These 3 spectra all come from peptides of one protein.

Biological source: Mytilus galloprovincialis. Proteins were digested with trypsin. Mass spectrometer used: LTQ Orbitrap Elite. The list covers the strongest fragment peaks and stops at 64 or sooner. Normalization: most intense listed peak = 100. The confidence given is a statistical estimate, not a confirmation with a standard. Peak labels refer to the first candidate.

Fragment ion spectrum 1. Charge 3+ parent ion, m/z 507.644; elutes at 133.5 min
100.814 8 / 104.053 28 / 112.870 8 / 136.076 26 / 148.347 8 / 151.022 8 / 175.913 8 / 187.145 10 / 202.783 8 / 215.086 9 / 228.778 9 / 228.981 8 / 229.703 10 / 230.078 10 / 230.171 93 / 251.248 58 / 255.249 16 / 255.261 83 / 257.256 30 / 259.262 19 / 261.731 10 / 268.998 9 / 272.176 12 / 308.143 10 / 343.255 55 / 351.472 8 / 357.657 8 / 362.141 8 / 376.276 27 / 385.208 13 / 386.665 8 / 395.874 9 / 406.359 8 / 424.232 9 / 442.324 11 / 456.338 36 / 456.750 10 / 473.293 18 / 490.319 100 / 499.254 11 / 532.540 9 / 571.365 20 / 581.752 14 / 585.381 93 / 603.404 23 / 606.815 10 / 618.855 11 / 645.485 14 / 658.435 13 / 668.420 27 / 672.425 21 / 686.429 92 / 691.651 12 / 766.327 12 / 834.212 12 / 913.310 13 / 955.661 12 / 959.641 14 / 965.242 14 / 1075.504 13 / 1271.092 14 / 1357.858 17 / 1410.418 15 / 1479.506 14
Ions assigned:
376.276 y1
490.319 y2
603.404 y3
343.255 b1
456.338 b2
585.381 b3
686.429 b4
473.293 y2-17
668.420 b4-18
658.435 a4
362.141 internal ETM
104.053 imm M
230.171 whole tag
Match: (+229.16)-LLETMTINK(+229.16)
Confidence: near certain

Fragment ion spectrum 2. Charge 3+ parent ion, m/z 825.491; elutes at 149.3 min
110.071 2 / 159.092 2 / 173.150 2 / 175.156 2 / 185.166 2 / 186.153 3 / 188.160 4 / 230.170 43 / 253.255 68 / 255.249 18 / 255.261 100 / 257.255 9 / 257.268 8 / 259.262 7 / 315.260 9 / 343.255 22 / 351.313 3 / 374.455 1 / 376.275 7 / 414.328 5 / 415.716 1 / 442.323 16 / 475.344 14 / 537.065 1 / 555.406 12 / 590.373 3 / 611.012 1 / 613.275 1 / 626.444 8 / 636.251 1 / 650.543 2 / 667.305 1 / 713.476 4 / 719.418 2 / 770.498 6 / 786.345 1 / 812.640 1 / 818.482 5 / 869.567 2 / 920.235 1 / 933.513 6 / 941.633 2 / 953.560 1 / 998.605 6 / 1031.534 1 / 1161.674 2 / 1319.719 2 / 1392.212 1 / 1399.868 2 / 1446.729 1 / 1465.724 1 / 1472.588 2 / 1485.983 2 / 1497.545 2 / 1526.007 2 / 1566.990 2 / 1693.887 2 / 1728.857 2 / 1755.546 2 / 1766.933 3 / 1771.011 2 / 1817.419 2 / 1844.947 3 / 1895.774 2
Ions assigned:
376.275 y1
475.344 y2
590.373 y3
719.418 y4
818.482 y5
933.513 y6
343.255 b1
442.323 b2
555.406 b3
626.444 b4
713.476 b5
770.498 b6
869.567 b7
998.605 b8
315.260 a1
414.328 a2
159.092 imm W
230.170 whole tag
Match: (+229.16)-LVLASGVEWK(+229.16)DVEDVK(+229.16)
Confidence: near certain

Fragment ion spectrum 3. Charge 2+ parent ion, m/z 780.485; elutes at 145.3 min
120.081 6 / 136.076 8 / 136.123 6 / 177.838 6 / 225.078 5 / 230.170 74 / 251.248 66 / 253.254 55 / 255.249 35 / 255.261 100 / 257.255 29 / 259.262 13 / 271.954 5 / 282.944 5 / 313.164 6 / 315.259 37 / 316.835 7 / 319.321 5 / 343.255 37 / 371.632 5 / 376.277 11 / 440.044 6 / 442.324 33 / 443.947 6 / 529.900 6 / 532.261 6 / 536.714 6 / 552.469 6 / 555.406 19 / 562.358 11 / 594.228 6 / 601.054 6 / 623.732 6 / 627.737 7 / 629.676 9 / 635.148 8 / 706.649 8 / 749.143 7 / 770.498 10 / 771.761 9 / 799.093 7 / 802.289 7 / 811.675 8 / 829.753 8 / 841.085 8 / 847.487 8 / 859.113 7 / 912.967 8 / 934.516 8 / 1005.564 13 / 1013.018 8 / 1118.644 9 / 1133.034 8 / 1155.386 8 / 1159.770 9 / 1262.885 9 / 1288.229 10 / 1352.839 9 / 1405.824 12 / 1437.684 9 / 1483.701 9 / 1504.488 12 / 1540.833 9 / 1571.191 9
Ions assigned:
376.277 y1
562.358 y2
847.487 y5
934.516 y6
1005.564 y7
1118.644 y8
343.255 b1
442.324 b2
555.406 b3
770.498 b6
315.259 a1
230.170 whole tag
Match: (+229.16)-LVLASGVEWK(+229.16)
Confidence: near certain

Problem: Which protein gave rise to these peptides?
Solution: Arachidonate 5-lipoxygenase (MGAL_10B037563, A0A8B6EVT8).

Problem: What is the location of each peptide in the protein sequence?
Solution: LVLASGVEWK (185-194), LVLASGVEWKDVEDVK (185-200), LLETMTINK (586-594).

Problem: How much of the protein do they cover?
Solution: covered=25; length=660 residues; coverage=4%